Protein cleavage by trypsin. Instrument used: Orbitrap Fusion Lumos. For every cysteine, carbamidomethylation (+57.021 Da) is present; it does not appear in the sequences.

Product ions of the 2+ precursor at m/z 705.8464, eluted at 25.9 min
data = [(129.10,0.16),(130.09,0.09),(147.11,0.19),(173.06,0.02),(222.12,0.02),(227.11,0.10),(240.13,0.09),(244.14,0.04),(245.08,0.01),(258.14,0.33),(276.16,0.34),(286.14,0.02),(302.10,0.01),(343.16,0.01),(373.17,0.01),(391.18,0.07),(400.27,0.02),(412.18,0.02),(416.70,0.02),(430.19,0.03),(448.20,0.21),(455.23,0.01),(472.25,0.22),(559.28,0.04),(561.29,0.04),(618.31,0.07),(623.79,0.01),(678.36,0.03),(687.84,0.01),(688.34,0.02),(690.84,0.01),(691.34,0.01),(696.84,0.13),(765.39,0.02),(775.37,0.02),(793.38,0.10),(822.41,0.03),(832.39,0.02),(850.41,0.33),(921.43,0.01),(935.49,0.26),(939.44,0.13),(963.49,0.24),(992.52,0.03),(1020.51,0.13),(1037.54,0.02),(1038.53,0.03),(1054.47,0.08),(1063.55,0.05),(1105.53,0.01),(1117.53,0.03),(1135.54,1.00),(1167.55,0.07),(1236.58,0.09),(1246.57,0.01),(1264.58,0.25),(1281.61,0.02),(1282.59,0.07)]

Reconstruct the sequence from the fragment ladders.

Charge 2+ and m/z 705.8464 put the neutral mass of the precursor at 1409.678 Da.

y series, read from the C-terminus, starting from water plus a proton (19.018):
y1 147.11: +128.09 = K
y2 276.16: +129.05 = E
y3 391.18: +115.02 = D
y4 448.20: +57.02 = G
y5 561.29: +113.09 = L/I
y6 618.31: +57.02 = G
y? 939.44: +321.13 = an open gap
y? 1054.47: +115.03 = D
y? 1167.55: +113.08 = L/I
Intact peptide (MH+) less the final y ion: 243.14 = a gap, perhaps D + K, or R + S

We read the b series from the N-terminus, starting from a proton (1.007):
b2 244.14: +243.13 = a gap, perhaps D + K, or R + S
b4 472.25: +228.11 = a gap, perhaps D + L/I, or E + V, or M + P
b5 559.28: +87.03 = S
b7 793.38: +234.10 = a gap, perhaps A + Y, or F + S, or H + P
b8 850.41: +57.03 = G
b9 963.49: +113.08 = L/I
b10 1020.51: +57.02 = G
b11 1135.54: +115.03 = D
b12 1264.58: +129.04 = E
Final b -> MH+ less water: 128.09 = K

Result: {243.13}LDS{234.10}GLGDEK, incomplete where a mass is shown. Each L may be isoleucine.

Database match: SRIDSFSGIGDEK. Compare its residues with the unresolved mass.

- SR: calculated 243.133, observed 243.13
- FS: calculated 234.100, observed 234.10
Total: 1409.679 Da calculated, 1409.678 Da from the precursor.

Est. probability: 99%
Labelled peaks:
  147.11 y1+
  276.16 y2+
  391.18 y3+
  448.20 y4+
  561.29 y5+
  618.31 y6+
  939.44 y9+
  1054.47 y10+
  1167.55 y11+
  244.14 b2+
  472.25 b4+
  559.28 b5+
  793.38 b7+
  850.41 b8+
  963.49 b9+
  1020.51 b10+
  1135.54 b11+
  1264.58 b12+
  129.10 y1-H2O+
  130.09 y1-NH3+
  258.14 y2-H2O+
  373.17 y3-H2O+
  430.19 y4-H2O+
  921.43 y9-H2O+
  227.11 b2-NH3+
  455.23 b4-NH3+
  688.34 b6-H2O+
  775.37 b7-H2O+
  832.39 b8-H2O+
  416.70 b8-H2O++
  1117.53 b11-H2O+
  1246.57 b12-H2O+
  623.79 b12-H2O++
  765.39 a7+
  822.41 a8+
  935.49 a9+
  992.52 a10+
  1236.58 a12+
  696.84 precursor-H2O++
  173.06 internal-GD
  245.08 internal-DE
  286.14 internal-IGD
  302.10 internal-GDE
  343.16 internal-GIGD